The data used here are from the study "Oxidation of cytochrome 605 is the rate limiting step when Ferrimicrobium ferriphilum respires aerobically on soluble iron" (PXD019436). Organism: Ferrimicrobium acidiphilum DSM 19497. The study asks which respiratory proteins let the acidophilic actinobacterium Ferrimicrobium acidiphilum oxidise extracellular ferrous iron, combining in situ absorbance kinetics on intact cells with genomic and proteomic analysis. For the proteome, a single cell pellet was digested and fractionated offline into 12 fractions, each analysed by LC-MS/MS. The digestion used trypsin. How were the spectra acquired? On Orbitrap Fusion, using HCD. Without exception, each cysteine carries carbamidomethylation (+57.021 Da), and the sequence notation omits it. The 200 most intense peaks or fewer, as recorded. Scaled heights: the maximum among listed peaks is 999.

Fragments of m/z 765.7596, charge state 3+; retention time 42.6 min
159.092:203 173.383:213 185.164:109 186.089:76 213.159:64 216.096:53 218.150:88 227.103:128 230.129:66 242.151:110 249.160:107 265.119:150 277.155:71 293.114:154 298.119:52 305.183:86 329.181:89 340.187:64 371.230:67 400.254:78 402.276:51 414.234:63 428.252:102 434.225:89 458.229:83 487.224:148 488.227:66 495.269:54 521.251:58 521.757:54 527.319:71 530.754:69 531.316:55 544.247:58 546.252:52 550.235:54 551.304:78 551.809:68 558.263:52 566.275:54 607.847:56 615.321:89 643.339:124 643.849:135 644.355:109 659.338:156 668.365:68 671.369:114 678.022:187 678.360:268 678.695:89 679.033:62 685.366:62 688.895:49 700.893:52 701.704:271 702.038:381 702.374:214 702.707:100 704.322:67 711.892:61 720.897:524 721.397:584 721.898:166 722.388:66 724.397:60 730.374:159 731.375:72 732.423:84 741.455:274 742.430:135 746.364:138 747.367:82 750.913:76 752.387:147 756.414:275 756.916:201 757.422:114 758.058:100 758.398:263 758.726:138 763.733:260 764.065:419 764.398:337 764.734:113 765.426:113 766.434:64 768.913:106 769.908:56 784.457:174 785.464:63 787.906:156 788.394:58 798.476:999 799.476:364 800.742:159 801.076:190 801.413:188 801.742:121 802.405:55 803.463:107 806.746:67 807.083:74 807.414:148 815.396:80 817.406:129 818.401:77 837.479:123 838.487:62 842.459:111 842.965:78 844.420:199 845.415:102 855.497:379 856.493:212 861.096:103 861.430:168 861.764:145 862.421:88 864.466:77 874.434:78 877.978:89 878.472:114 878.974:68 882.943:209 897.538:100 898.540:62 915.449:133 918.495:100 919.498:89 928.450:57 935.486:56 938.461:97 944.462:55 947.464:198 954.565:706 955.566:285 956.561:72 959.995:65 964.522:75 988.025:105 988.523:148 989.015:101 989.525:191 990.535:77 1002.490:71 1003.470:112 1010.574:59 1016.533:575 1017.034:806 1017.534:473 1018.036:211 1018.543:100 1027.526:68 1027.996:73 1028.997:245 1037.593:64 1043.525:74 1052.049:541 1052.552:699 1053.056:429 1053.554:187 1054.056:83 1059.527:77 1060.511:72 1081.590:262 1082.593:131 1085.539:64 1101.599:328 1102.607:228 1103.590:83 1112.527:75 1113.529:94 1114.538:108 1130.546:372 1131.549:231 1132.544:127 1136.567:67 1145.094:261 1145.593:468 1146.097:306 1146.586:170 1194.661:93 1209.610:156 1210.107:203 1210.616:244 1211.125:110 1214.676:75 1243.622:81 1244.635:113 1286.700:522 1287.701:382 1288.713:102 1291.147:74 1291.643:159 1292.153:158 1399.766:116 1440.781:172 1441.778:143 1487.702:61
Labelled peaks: 218.15 y2 +AK; 402.28 y4 +AI; 531.32 y5 +E; 741.46 y7 +PI; 371.23 y7++; 798.48 y8 +G; 897.54 y9 +V; 954.57 y10 +G; 1101.60 y11 +M[Oxidation]; 551.30 y11++; 1214.68 y12 +I; 607.85 y12++; 1440.78 y14 +PE; 720.90 y14++; 756.41 y15++ +A; 213.16 b2 +IV; 428.25 b5 +GSA; 527.32 b6 +V; 671.37 b8 +SG; 784.46 b9 +L; 855.50 b10 +A; 1081.59 b12 +PE; 1194.66 b13 +I; 688.90 y14-CH4SO++; 711.89 y14-H2O++; 837.48 b10-H2O; 185.16 a2; 400.25 a5; 216.10 GSA internal; 242.15 GLA internal; 329.18 SGLA internal; 340.19 PEI internal; 487.22 PEIM[Oxidation] internal; 544.25 PEIM[Oxidation]G internal; 488.23 PEIM[Oxidation] internal isotope; 551.81 y11++ isotope; 721.40 y14++ isotope; 721.90 y14++ 2nd isotope; 756.92 y15++ isotope; 757.42 y15++ 2nd isotope; 785.46 b9 isotope; 799.48 y8 isotope; 838.49 b10-H2O isotope; 856.49 b10 isotope; 898.54 y9 isotope; 955.57 y10 isotope; 1082.59 b12 isotope; 1102.61 y11 isotope; 1441.78 y14 isotope
Sequences that fit:
1. IVGSAVSGLAPEIM[Oxidation]GVGPIEAIAK (90%)
Formula: C102H175N25O32S
Theoretical neutral mass: 2294.2556 Da
Share of listed intensity explained: 28%
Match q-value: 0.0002
Source protein: Beta-ketoadipyl-CoA thiolase (pcaF2, A0A0D8FSY7)
Position in protein: 269-292
Organism: Ferrimicrobium acidiphilum